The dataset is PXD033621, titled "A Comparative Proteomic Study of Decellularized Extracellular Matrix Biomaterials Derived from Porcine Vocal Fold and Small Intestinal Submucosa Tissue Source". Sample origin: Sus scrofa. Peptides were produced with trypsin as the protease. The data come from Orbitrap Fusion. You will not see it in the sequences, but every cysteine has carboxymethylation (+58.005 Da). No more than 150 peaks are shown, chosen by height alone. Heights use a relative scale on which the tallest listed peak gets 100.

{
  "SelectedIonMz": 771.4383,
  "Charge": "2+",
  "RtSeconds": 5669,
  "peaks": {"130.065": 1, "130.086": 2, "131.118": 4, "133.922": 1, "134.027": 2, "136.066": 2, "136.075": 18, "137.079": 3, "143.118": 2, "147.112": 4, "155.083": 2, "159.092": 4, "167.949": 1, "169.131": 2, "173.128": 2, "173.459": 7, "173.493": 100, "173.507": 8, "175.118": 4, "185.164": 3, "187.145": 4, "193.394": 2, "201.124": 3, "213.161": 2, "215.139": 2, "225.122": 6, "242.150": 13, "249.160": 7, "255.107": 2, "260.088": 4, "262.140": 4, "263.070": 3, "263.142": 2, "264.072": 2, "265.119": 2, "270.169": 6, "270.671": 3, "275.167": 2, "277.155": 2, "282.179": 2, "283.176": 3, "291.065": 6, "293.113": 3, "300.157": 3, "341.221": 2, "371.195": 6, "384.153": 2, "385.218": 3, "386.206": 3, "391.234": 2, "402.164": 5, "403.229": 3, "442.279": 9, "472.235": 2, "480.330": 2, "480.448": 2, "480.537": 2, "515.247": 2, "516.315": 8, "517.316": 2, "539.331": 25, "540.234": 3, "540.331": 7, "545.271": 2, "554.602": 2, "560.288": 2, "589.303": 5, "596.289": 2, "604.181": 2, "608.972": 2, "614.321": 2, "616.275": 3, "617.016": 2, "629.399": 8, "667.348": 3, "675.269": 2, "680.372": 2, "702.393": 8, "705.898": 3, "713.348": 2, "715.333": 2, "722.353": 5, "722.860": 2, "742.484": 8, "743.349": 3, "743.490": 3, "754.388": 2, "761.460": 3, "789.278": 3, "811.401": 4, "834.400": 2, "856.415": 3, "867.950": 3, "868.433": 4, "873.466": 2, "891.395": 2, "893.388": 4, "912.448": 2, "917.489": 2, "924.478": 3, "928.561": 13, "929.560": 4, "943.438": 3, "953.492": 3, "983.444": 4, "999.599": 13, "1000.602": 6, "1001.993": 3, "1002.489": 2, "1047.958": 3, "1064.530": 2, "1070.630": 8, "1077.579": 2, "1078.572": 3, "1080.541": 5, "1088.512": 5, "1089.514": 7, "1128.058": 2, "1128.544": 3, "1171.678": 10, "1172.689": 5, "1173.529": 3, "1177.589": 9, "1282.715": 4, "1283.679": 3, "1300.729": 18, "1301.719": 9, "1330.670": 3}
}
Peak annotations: 147.112 (y1 +K) | 275.167 (y2 +Q) | 403.229 (y3 +Q) | 516.315 (y4 +L) | 629.399 (y5 +L) | 742.484 (y6 +L) | 928.561 (y7 +W) | 999.599 (y8 +A) | 1070.630 (y9 +A) | 1171.678 (y10 +T) | 1300.729 (y11 +E) | 242.150 (b2 +LQ) | 371.195 (b3 +E) | 472.235 (b4 +T) | 614.321 (b6 +AA) | 130.086 (y1-17) | 385.218 (y3-18) | 386.206 (y3-17) | 1282.715 (y11-18) | 1283.679 (y11-17) | 705.898 (y12-18^2+) | 225.122 (b2-17) | 159.092 (Imm-W) | 517.316 (y4 isotope) | 743.490 (y6 isotope) | 929.560 (y7 isotope) | 1000.602 (y8 isotope) | 1172.689 (y10 isotope)
Candidate: LQETAAWLLLQQK, confident
PTMs: none
Theoretical neutral mass: 1540.8613 Da
Precursor error: +0.5 ppm
Intensity explained: 27%
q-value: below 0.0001